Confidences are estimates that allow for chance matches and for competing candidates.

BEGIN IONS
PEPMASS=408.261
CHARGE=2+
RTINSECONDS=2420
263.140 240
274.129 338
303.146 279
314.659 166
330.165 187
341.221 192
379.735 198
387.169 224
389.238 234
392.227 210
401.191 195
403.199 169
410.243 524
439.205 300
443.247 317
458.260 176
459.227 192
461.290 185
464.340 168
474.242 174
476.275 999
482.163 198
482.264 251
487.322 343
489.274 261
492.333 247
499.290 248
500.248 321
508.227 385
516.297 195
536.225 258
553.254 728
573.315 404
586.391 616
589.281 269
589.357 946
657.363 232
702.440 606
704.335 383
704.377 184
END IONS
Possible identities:
1. LLISELK (confidence 0.90)
Mods: none
Calculated mass: 814.5164 Da
Explained intensity: 27%
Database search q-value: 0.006
Stretches of unproven order: E5-K7
Ion assignments: 330.165 = int(ISE) | 389.238 = y3+ | 443.247 = int(LISE) | 458.260 = y4-H2O+ | 476.275 = y4+ | 589.357 = y5+ | 702.440 = y6+

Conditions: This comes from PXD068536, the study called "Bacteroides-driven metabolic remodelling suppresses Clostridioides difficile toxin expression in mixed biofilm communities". Source species: Phocaeicola dorei CL02T00C15. Conditions of this sample: strain: CL02T00C15; medium: SAB+ broth. Proteins were digested with trypsin. The instrument in this experiment was timsTOF Pro.